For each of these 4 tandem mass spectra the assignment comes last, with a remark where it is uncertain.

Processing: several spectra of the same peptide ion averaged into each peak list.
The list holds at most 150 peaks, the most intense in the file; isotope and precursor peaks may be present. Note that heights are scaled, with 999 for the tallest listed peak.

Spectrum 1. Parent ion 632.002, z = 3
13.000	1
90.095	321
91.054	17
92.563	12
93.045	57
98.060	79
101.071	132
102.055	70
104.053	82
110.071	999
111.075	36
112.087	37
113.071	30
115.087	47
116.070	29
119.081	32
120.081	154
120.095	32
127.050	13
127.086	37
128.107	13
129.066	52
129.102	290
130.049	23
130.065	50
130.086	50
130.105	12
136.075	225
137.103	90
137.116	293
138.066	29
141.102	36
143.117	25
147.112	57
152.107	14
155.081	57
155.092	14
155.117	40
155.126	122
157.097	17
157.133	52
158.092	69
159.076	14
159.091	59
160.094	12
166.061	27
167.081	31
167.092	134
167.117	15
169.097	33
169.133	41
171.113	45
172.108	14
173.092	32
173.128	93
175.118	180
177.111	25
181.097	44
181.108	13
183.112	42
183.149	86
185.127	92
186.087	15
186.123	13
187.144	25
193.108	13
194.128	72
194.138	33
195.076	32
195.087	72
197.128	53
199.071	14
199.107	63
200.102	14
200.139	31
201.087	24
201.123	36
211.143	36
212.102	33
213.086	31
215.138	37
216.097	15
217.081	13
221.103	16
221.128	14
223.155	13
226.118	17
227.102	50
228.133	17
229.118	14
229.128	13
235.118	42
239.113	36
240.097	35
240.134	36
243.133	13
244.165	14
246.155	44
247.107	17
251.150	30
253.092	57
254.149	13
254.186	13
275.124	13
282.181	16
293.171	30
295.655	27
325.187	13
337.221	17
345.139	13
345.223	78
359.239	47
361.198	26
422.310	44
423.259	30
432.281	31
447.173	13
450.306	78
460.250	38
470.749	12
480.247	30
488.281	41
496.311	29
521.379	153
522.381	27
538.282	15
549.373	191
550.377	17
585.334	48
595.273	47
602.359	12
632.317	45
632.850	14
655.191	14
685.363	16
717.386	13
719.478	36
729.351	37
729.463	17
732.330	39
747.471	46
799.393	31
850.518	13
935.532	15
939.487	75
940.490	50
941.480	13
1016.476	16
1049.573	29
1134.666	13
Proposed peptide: R(+10)VALVPTMGNLHDGHMK(+8) (confident)
Mods: a heavy SILAC label on R1 and a heavy SILAC label on K17
Chemical formula: C68[13C]12H134N20[15N]6O22S2
Calculated mass: 1892.9832 Da
Fragment assignments: 110.071 imm H, 137.116 y1-H2O, 549.373 b5, 521.379 a5, 155.126 y1, 104.053 imm M, 450.306 b4, 595.273 y5, 747.471 b7, 422.310 a4, 732.330 y6, 719.478 a7, 111.075 imm H 13C, 480.247 y4, 1049.573 b10, 522.381 a5 13C, 337.221 b3, 550.377 b5 13C, 729.463 b7-H2O, 1016.476 y9, 935.532 b9, 447.173 HDGH internal

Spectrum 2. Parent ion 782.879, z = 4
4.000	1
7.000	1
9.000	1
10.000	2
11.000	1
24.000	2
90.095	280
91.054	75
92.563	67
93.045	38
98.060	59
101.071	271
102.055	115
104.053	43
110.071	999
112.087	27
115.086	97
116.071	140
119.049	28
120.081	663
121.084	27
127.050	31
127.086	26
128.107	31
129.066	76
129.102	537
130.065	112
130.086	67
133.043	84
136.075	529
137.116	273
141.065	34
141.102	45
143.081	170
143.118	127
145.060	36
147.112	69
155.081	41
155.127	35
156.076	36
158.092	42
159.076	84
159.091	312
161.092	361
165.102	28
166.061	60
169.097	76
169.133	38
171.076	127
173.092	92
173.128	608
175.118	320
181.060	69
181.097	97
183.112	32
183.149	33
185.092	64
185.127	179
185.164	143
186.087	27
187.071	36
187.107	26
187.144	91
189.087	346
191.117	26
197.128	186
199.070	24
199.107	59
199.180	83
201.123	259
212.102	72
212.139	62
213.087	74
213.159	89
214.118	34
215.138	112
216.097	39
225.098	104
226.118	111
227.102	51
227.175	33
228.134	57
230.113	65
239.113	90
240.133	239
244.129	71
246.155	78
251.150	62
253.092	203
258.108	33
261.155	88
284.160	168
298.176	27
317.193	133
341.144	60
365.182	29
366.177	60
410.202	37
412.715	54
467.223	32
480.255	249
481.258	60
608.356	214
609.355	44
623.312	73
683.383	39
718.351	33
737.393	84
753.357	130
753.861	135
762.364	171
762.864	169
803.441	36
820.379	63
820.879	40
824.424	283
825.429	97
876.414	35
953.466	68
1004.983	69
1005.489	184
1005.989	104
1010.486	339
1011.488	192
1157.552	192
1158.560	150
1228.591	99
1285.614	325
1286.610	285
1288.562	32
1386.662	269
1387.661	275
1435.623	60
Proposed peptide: TDM(ox)GIERTSLGSLLDHTGAFGESEKYAAR (confident)
Mods: oxidation on M3
Chemical formula: C132H210N38O48S
Calculated mass: 3127.4880 Da
Fragment assignments: 110.071 imm H, 120.081 imm F, 173.128 SL-CO internal, 136.075 imm Y, 189.087 a2, 1010.486 y9, 1285.614 y12, 175.118 y1, 1286.610 y12 13C, 824.424 y7, 1387.661 y13 13C, 101.071 GA-CO internal, 1386.662 y13, 201.123 SL internal, 480.255 y4, 608.356 y5, 253.092 DH internal, 1157.552 y10, 1011.488 y9 13C, 762.364 y14(2+), 143.081 AA internal, 762.864 y14(2+) 13C, 1158.560 y10 13C, 753.861 y14-H2O(2+) 13C, 317.193 y3, 753.357 y14-H2O(2+), 102.055 imm E, 225.098 DH-CO internal, 1228.591 y11, 115.086 AA-CO internal, 825.429 y7 13C, 239.113 HT internal, 737.393 y6, 159.076 TG internal, 199.180 LL-CO internal, 246.155 y2, 129.066 GA internal, 212.102 TGA-H2O internal, 1004.983 y19(2+), 953.466 y8, 230.113 TGA internal, 481.258 y4 13C, 366.177 LDH internal, 412.715 y7(2+), 609.355 y5 13C, 104.053 imm M, 158.092 y1-NH3, 145.060 GS internal, 187.071 GE internal, 876.414 y16(2+), 141.065 TG-H2O internal, 227.175 LL internal, 183.112 SL-H2O internal, 467.223 LDHT internal, 127.050 GS-H2O internal, 121.084 imm F 13C, 112.087 imm R-NH3, 199.070 b2-H2O

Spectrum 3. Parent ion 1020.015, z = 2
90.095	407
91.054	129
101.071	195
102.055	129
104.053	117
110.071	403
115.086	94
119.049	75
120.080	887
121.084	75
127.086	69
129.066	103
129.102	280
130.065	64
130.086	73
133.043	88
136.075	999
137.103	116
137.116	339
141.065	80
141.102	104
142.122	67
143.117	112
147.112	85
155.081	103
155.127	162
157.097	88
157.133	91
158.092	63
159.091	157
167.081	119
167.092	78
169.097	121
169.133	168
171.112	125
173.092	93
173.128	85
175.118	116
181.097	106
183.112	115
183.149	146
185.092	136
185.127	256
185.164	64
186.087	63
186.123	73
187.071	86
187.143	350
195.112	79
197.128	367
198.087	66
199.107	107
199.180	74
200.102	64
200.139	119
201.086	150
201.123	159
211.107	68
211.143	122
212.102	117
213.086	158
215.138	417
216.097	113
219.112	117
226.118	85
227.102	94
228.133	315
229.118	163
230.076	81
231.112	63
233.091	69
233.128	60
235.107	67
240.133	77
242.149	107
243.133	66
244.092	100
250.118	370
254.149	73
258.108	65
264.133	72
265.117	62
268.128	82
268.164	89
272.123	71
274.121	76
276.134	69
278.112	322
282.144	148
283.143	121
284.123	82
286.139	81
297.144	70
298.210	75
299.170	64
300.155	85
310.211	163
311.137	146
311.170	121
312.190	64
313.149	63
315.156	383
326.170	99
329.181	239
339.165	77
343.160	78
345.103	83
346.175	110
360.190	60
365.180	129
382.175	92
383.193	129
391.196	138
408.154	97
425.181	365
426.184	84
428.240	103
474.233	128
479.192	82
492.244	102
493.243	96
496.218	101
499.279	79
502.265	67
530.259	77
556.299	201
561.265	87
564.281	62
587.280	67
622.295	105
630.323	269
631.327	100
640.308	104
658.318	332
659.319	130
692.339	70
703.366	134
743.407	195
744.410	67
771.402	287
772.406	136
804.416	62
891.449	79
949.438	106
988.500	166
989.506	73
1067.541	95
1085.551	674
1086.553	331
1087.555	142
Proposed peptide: ITINYFAMPPSTFGAIC(cam)K(+8) (confident)
Mods: carbamidomethylation on C17 and a heavy SILAC label on K18
Chemical formula: C88[13C]6H143N19[15N]2O25S2
Calculated mass: 2038.0147 Da
Fragment assignments: 136.075 imm Y, 120.080 imm F, 1085.551 y10, 215.138 b2, 315.156 y2, 197.128 b2-H2O, 425.181 NYF internal, 187.143 a2, 137.116 y1-H2O, 1086.553 y10 13C, 329.181 TIN internal, 556.299 y5, 988.500 y9, 310.211 b3-H2O, 155.127 y1, 282.144 PPS internal, 1087.555 y10 13C2, 391.196 INY internal, 703.366 y6, 383.193 PPST internal, 311.170 TIN-H2O internal, 104.053 imm M, 242.149 GAI internal, 428.240 y3, 492.244 TINY internal, 496.218 NYFA internal, 1067.541 y10-H2O, 382.175 YFA internal, 133.043 imm C(cam), 561.265 PSTFGA internal, 426.184 NYF internal 13C, 268.128 PST-H2O internal, 286.139 PST internal, 891.449 y8, 499.279 y4, 530.259 PPSTF internal, 121.084 imm F 13C, 989.506 y9 13C, 264.133 PPS-H2O internal, 297.144 y2-H2O, 276.134 FGA internal, 587.280 PPSTFG internal, 804.416 y7

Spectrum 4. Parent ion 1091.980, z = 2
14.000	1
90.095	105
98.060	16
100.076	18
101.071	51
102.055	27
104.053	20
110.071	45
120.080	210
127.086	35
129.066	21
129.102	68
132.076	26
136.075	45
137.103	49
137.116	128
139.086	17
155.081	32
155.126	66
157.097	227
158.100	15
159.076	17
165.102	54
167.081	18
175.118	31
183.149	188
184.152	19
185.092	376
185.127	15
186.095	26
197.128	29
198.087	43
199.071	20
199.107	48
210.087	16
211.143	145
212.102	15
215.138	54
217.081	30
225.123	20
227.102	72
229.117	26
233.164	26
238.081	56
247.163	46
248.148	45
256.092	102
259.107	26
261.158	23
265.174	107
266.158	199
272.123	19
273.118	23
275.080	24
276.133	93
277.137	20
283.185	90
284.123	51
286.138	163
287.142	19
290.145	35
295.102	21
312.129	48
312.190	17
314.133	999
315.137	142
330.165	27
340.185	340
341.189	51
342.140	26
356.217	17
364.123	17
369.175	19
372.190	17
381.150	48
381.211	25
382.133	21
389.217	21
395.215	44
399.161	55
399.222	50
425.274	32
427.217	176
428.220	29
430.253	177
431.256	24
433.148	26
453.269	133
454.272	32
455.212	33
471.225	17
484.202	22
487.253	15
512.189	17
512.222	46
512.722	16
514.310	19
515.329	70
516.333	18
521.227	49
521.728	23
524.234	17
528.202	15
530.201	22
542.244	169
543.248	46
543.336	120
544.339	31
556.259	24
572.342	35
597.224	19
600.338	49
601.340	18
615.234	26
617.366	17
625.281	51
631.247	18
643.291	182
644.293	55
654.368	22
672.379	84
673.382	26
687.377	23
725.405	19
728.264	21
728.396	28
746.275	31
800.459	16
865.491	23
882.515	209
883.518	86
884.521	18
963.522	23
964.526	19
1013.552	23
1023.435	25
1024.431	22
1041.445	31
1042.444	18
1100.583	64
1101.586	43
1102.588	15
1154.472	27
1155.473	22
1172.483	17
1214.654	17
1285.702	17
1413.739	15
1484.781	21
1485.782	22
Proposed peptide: SGEIDMTY(diox)NSM(ox)PIELFQK(diox) (tentative); or SGEIDM(ox)TY(diox)NSMPIELFQK(diox) (doubtful)
Fragment assignments for the leading candidate: 120.080 imm F, 256.092 b3-H2O, 101.071 imm Q, 136.075 imm Y, 290.145 y2-NH3, 102.055 imm E, 615.234 b6-H2O, 484.202 b5-H2O, 104.053 imm M, 369.175 b4-H2O

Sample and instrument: This sample is of Escherichia coli origin. Fragment ions were generated by HCD.